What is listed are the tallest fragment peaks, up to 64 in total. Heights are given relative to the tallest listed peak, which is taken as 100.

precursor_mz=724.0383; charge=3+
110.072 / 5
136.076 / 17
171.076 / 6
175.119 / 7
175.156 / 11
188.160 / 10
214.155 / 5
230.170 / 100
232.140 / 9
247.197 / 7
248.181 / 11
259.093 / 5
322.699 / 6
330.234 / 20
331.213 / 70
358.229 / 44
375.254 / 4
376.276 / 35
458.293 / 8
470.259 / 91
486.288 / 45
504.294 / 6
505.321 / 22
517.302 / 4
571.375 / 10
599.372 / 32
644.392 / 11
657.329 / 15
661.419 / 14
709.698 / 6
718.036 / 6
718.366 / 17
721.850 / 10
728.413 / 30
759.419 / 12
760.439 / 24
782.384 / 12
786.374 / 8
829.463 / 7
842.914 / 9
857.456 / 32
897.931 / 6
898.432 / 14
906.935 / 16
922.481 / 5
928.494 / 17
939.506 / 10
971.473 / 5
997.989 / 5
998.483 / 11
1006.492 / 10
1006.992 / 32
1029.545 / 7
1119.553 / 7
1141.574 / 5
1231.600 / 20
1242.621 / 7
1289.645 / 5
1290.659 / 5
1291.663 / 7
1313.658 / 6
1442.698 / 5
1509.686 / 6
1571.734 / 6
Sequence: (tmt)-QQIEEATSDYDREK(tmt)
Match confidence: secure, 99%
Modifications: a TMT 6/10/11-plex tag on the N-terminus and a TMT 6/10/11-plex tag on K14; Elemental formula: C86[13C]8H150N22[15N]2O34; Monoisotopic mass: 2169.0955 Da; Mass error: -1.1 ppm; Matched intensity: 79%; Observed mass: 2169.093 Da
Peaks accounted for: tag ion = 230.17, y5 2+ = 470.26, y3 2+ = 331.21, b2 = 486.29, b1 = 358.23, y1 = 376.28, b5 = 857.46, b3 = 599.37, b4 = 728.41, y2 = 505.32, b9 = 1231.60, a1 = 330.23, b6 = 928.49, precursor-NH3 3+ = 718.37, imm(Y) = 136.08, y13 2+ = 906.94, y9 2+ = 657.33, y3 = 661.42, y13-NH3 2+ = 898.43, y4-NH3 = 759.42, y3-NH3 = 644.39, a3 = 571.38, y10 2+ = 721.85, y5 = 939.51, y12 2+ = 842.91, a2 = 458.29, y11 2+ = 786.37, a5 = 829.46, y8 = 1242.62, b7 = 1029.55, y3-NH3 2+ = 322.70, precursor-H2O 3+ = 718.04, y11 = 1571.73, b11 = 1509.69, b13 2+ = 897.93, y9 = 1313.66, y7 = 1141.57, internal EE = 259.09, y5-NH3 = 922.48, y10 = 1442.70

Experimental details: Protease for the digest: trypsin.